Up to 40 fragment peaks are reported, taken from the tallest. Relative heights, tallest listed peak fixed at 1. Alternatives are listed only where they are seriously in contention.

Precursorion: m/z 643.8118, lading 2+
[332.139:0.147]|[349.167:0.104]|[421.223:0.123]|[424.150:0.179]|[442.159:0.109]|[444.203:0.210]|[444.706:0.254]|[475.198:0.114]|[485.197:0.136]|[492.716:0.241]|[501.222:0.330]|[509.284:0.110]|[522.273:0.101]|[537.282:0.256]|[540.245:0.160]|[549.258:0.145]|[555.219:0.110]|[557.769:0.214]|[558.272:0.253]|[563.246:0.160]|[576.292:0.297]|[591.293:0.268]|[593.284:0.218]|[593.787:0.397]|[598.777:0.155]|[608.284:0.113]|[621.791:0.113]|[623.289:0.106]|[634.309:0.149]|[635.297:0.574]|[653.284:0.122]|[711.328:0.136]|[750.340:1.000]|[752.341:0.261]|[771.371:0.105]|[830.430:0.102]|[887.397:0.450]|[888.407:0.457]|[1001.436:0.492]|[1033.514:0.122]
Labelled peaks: y(2) (349.17); y(4) (576.29); y(5) (750.34); y(6) (887.40); y(6)^2 (444.20); y(7) (1001.44); y(7)^2 (501.22); y(8)^2 (557.77); y(9)^2 (593.28); b(5) (537.28); b(6) (711.33); y(2)-17 (332.14); y(7)-17^2 (492.72); y(8)-17^2 (549.26); a(5) (509.28); prec-17^2 (635.30); y(8)^2+i (558.27); y(6)+i (888.41)
Interpretation: TALNHC(+71.04)NLC(+71.04)R
Probability: 0.99
Formula: C51H87N19O16S2 | Monoisotopic mass: 1285.6020 Da | Precursor mass error: +5.5 ppm | Share of listed intensity explained: 62% | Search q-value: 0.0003 | Source protein: Dynamin-like GTPase OPA1, mitochondrial (OPA1, O60313) | Taxon: Homo sapiens | Precursor neutral mass: 1285.609 Da | Residues whose order the peaks leave open: N7-L8, C9-R10

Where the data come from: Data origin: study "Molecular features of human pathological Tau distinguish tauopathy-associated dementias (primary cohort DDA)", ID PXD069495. The sample under study is from Homo sapiens. Conditions of this sample: material: cerebral cortex; clinical group: chronic traumatic encephalopathy; extract: sarkosyl-insoluble fraction. Protein cleavage by trypsin. Measurements were performed with timsTOF Pro as the instrument.